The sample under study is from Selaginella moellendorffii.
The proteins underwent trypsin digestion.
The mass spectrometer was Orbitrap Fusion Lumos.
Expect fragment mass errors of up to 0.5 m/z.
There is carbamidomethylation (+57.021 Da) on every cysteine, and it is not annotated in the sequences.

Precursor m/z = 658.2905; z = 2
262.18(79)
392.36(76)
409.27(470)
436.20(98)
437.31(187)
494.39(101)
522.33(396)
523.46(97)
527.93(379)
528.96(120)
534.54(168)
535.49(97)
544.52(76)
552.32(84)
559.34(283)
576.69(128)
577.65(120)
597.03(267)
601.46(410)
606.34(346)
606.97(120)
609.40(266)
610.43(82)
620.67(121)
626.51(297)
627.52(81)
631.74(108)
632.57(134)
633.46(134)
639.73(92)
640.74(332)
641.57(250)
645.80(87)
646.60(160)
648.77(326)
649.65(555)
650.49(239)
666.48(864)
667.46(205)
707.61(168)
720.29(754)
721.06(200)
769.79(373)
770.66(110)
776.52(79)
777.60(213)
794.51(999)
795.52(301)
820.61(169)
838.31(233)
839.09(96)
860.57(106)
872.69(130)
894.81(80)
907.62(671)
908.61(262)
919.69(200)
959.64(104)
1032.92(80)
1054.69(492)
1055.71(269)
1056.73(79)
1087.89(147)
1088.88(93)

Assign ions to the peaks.
ion	m/z
y3 +FDR	437.31
y4 +D	552.32
y5 +G	609.40
y6 +G	666.48
y7 +Q	794.51
y8 +I	907.62
y9 +M[+15.9949]	1054.69
y9^2	527.93
y10^2 +F	601.46
b2 +NF	262.18
b3 +M[+15.9949]	409.27
b4 +I	522.33
b6 +QG	707.61
y7-H2O	776.52
b3-NH3	392.36
a4	494.39
prec-H2O^2	649.65
b4+i	523.46
y5+i	610.43
y6+i	667.46
y7+i	795.52
y8+i	908.61
y9+i	1055.71

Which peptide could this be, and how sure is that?
NFM[+15.9949]IQGGDFDR [99%]